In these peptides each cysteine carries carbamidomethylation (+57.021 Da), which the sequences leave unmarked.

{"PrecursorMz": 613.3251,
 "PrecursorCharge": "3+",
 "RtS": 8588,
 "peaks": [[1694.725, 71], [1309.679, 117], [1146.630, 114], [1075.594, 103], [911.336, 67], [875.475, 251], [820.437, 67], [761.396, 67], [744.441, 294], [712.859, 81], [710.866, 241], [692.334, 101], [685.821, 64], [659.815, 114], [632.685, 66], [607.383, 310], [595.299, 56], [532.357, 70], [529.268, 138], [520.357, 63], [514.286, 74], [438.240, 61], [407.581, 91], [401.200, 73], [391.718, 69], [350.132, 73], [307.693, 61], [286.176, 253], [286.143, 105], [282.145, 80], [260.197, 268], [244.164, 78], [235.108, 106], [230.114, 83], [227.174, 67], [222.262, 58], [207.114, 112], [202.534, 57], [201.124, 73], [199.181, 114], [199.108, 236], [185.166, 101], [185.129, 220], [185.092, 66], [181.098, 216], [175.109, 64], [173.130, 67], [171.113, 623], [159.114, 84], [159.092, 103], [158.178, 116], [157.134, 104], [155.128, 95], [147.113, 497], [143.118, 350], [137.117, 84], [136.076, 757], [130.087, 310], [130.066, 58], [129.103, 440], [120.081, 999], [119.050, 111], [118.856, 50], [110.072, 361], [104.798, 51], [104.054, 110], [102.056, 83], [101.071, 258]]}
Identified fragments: 101.071 is immonium Q, 104.054 is immonium M, 110.072 is immonium H, 120.081 is immonium F, 129.103 is y1-H2O, 130.087 is y1-NH3, 136.076 is immonium Y, 147.113 is y1, 171.113 is a2, 173.130 is internal SL-CO, 181.098 is b2-H2O, 199.108 is b2, 199.181 is internal IL-CO, 201.124 is internal SL, 207.114 is internal YA-CO, 227.174 is internal IL, 230.114 is internal TQ, 235.108 is internal YA, 260.197 is y2, 282.145 is b3-H2O, 401.200 is b4, 438.240 is y7++, 520.357 is y4, 529.268 is b5, 607.383 is y5, 659.815 is b12++, 692.334 is b6, 710.866 is y12-NH3++, 744.441 is y6, 761.396 is y13-NH3++, 820.437 is y14++, 875.475 is y7, 1075.594 is y9, 1146.630 is y10, 1309.679 is y11
Leading candidate: PTTTQYASLMHSFILK [0.99]
Modifications: none; Formula: C84H132N20O24S; Calculated mass: 1836.9444 Da; Bonds covered: 11 of 15; Protein: Dynein light chain roadblock-type 1 (DYNLRB1, Q9NP97); Position in protein: 37-52; Protein's organism: Homo sapiens; Order taken from the database: P1-T2, S8-L9, F13-I14

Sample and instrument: The sample material stems from Homo sapiens. Fragmentation = HCD.